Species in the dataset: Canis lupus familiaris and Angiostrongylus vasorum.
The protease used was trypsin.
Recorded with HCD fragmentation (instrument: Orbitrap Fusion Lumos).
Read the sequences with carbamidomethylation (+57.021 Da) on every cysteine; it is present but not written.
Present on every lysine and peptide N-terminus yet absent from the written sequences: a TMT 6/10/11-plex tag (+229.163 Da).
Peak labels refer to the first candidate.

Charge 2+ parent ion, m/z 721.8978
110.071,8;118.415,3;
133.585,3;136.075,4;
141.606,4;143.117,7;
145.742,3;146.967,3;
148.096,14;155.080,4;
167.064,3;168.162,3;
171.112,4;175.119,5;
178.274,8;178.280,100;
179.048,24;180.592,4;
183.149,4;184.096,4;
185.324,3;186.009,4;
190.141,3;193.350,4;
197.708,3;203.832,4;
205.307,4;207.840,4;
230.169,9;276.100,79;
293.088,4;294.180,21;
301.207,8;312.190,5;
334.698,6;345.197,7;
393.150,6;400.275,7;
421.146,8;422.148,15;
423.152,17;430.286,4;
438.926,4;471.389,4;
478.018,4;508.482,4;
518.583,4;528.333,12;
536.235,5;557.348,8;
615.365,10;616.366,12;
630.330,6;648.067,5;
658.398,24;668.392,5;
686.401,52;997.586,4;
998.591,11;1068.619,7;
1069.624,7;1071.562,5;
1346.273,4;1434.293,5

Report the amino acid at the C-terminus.
C, that is, cysteine.

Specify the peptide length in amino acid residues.
Peptide length = 12 residues.

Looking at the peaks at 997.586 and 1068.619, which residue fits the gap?
The gap comes to 71.033. The residue that fits is alanine (A), residue mass 71.037.

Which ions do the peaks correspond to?
276.100: y_2; 686.401: b_5; 179.048: y_1; 294.180: internal PIT-18; 528.333: b_3; 615.365: b_4; 230.169: whole tag; 301.207: b_1; 1069.624: b_9 iso1; 400.275: b_2; 1068.619: b_9; 668.392: b_5-18; 312.190: internal PIT; 997.586: b_8

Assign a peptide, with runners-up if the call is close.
{"AVQSAPITAVPC": "near certain"}

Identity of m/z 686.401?
m/z 686.401 represents b_5, namely the first 5 residues (AVQSA), charge 1+.

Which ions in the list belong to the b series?
b1, b2, b3, b4, b5, b8 and b9.

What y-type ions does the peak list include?
y1 and y2.